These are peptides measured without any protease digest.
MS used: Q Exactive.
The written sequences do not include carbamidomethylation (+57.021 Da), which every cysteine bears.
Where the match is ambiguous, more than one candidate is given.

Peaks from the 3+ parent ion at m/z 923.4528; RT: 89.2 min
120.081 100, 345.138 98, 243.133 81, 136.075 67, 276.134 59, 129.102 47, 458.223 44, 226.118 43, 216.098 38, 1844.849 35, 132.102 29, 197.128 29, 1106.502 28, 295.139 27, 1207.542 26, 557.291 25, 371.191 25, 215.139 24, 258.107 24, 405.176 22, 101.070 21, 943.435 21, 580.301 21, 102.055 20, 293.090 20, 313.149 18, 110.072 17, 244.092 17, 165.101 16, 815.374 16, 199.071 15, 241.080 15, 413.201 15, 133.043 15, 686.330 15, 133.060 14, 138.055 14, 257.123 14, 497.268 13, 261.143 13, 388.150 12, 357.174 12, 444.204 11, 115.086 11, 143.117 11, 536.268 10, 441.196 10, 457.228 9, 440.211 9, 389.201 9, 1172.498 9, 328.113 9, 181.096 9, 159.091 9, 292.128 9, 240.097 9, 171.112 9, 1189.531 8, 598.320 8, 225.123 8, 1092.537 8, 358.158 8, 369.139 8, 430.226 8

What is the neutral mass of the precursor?
It comes to 2767.337 Da, via (m/z − 1.00728) × 3.

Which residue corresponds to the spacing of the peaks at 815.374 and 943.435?
With a residue mass of 128.059, glutamine (Q) matches the gap of 128.061.

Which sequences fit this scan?
TNEIVEEQYTPQSLATLESVFQEL
Conf.: confident, 99%

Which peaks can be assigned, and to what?
| m/z | ion |
|---|---|
| 120.081 | Imm-F |
| 345.138 | b(3) |
| 243.133 | y(2)-H2O |
| 136.075 | Imm-Y |
| 276.134 | int. FQ |
| 458.223 | b(4) |
| 226.118 | int. PQ |
| 216.098 | b(2) |
| 132.102 | y(1) |
| 197.128 | int. TL-H2O |
| 1106.502 | b(9) |
| 295.139 | int. PQS-H2O |
| 1207.542 | b(10) |
| 557.291 | b(5) |
| 371.191 | y(3)-H2O |
| 215.139 | int. TL |
| 258.107 | int. EQ |
| 405.176 | int. FQE |
| 101.070 | Imm-Q |
| 943.435 | b(8) |
| 102.055 | Imm-E |
| 313.149 | int. PQS |
| 244.092 | int. NE |
| 815.374 | b(7) |
| 199.071 | b(2)-NH3 |
| 686.330 | b(6) |
| 497.268 | int. PQSLA |
| 261.143 | y(2) |
| 357.174 | int. NEI |
| 536.268 | y(4) |
| 441.196 | b(4)-NH3 |
| 440.211 | b(4)-H2O |
| 389.201 | y(3) |
| 328.113 | b(3)-NH3 |
| 292.128 | int. QY |
| 240.097 | int. EQ-H2O |
| 1189.531 | b(10)-H2O |
| 598.320 | int. PQSLAT |
| 358.158 | int. VEE |
| 430.226 | a(4) |

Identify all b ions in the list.
b2, b3, b4, b5, b6, b7, b8, b9 and b10.

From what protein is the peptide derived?
Secretogranin-2 (SCG2, P13521, Homo sapiens), residues 182 to 205 (shared; other genes: 1).